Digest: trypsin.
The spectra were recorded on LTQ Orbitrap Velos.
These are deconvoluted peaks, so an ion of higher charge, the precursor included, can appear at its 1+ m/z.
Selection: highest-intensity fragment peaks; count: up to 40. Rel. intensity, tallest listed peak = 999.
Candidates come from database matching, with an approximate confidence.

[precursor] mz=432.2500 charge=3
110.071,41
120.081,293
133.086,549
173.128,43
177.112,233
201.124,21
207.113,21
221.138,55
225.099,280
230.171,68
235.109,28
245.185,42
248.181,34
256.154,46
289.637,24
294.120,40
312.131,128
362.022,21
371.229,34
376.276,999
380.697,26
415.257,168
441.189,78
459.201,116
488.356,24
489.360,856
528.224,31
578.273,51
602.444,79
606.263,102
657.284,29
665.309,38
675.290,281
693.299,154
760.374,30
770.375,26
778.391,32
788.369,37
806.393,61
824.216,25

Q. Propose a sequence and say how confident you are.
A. SHSFFSLLK(+229.16)
Confidence: secure

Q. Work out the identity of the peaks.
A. 376.276 (y1), 489.360 (y2), 245.185 (y2^2), 602.444 (y3), 225.099 (b2), 312.131 (b3), 459.201 (b4), 606.263 (b5), 693.299 (b6), 806.393 (b7), 294.120 (b3-18), 441.189 (b4-18), 675.290 (b6-18), 788.369 (b7-18), 578.273 (a5), 665.309 (a6), 778.391 (a7), 173.128 (int(SL-28)), 201.124 (int(SL)), 207.113 (int(SF-28)), 235.109 (int(SF)), 110.071 (immonium H), 120.081 (immonium F), 230.171 (whole tag)

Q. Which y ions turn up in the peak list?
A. y1, y2 and y3.

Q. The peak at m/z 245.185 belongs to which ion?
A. What appears at m/z 245.185 is y2^2, namely the last 2 residues (LK), charge 2+.

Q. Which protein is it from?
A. APC membrane recruitment protein 2 (Amer2, Q8CCJ4), residues 152 to 160.

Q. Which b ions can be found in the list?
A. b2, b3, b4, b5, b6 and b7.